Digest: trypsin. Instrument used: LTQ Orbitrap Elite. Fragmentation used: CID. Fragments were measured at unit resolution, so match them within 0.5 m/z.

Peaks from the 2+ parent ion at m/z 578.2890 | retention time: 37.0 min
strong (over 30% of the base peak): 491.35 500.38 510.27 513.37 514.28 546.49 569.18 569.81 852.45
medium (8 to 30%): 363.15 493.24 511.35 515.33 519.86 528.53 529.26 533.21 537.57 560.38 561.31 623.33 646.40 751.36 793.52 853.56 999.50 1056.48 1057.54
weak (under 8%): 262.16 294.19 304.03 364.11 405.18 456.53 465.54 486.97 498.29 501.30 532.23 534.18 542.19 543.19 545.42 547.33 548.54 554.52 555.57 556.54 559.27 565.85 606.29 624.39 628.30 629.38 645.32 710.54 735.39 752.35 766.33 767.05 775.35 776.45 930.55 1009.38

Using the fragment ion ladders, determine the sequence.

The precursor's neutral mass is 1154.563 Da, given m/z 578.2890 and charge 2+.

y series, C-terminal residue first, counted from water plus a proton (19.018):
y2 262.16: +243.14 = a gap consistent with D + K/Q, or E + N, or G + W, or R + S
y3 363.15: +100.99 = T
y4 510.27: +147.12 = F
y5 623.33: +113.06 = L/I
y6 751.36: +128.03 = K/Q
y7 852.45: +101.09 = T
y8 999.50: +147.05 = perhaps F, or M(+15.99)
y9 1056.48: +56.98 = G
Remaining mass between the last y ion and MH+: 99.09 = V

The b ladder begins at 1.007 (a proton) and is read from the N-terminus:
b? 304.03: +303.02 = a gap consistent with F + R, or M(+15.99) + R
b? 405.18: +101.15 = T
b? 533.21: +128.03 = K/Q
b? 646.40: +113.19 = L/I
b? 793.52: +147.12 = F
b? 1009.38: +215.86 = a gap consistent with C + L/I, or D + T, or E + S
Step from the last b ion to MH+ less water: 128.18 = K/Q

Joining the ladders at b 1009.38 and y 262.16: 114.96 = D

So far the sequence reads VG<gap 147.05>T(K/Q)LFTD(K/Q), with masses in place of the unread parts. Leu and Ile weigh the same, so both are written L.

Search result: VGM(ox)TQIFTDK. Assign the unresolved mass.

147.05 Da is M(ox), whose residues add up to 147.035.
Its calculated mass is 1154.564 Da, and the precursor gives 1154.563.

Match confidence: very high, 99%
Peak labels: 569.18 [prec-H2O 2+], 510.27 [y4], 491.35 [y8-H2O 2+], 852.45 [y7], 500.38 [y8 2+], 623.33 [y5], 519.86 [y9-H2O 2+], 363.15 [y3], 853.56 [y7 iso1], 646.40 [b6], 751.36 [y6], 533.21 [b5], 493.24 [y4-NH3], 1056.48 [y9], 999.50 [y8], 793.52 [b7], 511.35 [y4 iso1], 775.35 [b7-H2O], 628.30 [b6-H2O], 752.35 [y6 iso1], 304.03 [b3], 534.18 [b5 iso1], 262.16 [y2], 405.18 [b4], 624.39 [y5 iso1], 1009.38 [b9], 606.29 [y5-NH3], 364.11 [y3 iso1]